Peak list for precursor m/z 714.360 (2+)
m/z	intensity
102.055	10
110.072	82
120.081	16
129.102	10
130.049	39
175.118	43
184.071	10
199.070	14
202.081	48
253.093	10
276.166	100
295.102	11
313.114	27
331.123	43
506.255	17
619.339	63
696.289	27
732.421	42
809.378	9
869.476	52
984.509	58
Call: [Acetyl]-SSNIDHLLTETR
Confidence: near certain
Modifications: acetylation on the N-terminus; Chemical formula: C59H98N18O23; Cleavages seen: 9 of 11; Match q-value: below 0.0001; Order not fixed by the main ion series: S2-N3, T9-E10
Peak annotations:
102.055	10	a1+
110.072	82	immonium H
120.081	16	unassigned
129.102	10	unassigned
130.049	39	b1+
175.118	43	y1+
184.071	10	int SN-H2O
199.070	14	b2-H2O+
202.081	48	int SN
253.093	10	int DH
276.166	100	y2+
295.102	11	unassigned
313.114	27	b3-H2O+
331.123	43	b3+
506.255	17	y4+
619.339	63	y5+
696.289	27	b6+
732.421	42	y6+
809.378	9	b7+
869.476	52	y7+
984.509	58	y8+

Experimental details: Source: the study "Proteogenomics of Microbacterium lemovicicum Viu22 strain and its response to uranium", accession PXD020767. Sample: Microbacterium sp. LEw-1055. Proteins separated by SDS-PAGE, bands sliced and digested with trypsin; peptides analysed by nanoLC-MS/MS on a Q Exactive HF with a 180-min gradient. Conditions of this sample: strain: Viu22. Protease for the digest: trypsin. Acquisition was done on Q Exactive HF.